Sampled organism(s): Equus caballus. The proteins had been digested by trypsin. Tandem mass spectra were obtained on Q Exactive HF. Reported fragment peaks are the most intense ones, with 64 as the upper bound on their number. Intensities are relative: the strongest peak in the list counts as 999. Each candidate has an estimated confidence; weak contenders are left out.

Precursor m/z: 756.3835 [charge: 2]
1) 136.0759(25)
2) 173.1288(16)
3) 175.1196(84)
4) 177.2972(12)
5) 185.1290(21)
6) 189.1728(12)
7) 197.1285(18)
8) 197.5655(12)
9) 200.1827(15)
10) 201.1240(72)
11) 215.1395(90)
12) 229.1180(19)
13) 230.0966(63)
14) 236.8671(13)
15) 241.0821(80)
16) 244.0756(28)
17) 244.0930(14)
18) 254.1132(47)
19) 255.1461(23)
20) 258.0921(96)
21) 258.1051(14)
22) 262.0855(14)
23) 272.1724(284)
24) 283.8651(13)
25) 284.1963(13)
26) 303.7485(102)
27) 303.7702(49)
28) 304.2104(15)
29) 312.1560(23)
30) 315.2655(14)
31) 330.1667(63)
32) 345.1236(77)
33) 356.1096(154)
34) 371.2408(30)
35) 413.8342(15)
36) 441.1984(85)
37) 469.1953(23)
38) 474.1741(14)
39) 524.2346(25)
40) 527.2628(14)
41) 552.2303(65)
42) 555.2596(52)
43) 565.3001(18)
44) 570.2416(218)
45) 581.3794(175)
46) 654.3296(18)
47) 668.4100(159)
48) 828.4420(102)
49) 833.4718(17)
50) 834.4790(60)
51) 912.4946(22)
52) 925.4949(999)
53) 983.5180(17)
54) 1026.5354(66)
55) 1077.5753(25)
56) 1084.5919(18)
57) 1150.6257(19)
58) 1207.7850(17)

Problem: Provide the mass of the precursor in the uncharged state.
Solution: The calculation (m/z − 1.00728) × 2 returns 1510.752 Da.

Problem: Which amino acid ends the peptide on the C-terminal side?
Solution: It is arginine (R).

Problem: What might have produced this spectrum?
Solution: QEDLTPC(+57.02)SPIVPR, probability 0.99

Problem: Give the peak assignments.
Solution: 175.1196 y1+, 197.1285 int VP, 201.1240 int DL-CO, 215.1395 int LT, 229.1180 int DL, 230.0966 int PC(+57.02)-CO, 241.0821 b2-NH3+, 255.1461 y2-NH3+, 258.0921 int PC(+57.02), 272.1724 y2+, 312.1560 int DLT-H2O, 330.1667 int DLT, 345.1236 int PC(+57.02)S, 356.1096 b3-NH3+, 371.2408 y3+, 469.1953 b4-NH3+, 555.2596 int PC(+57.02)SPI, 570.2416 b5-NH3+, 581.3794 y5+, 654.3296 int PC(+57.02)SPIV, 668.4100 y6+, 828.4420 y7+, 925.4949 y8+, 1026.5354 y9+

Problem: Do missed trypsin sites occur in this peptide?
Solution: Zero missed sites.

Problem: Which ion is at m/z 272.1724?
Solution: What appears at m/z 272.1724 is y2+, namely the last 2 residues (PR), charge 1+.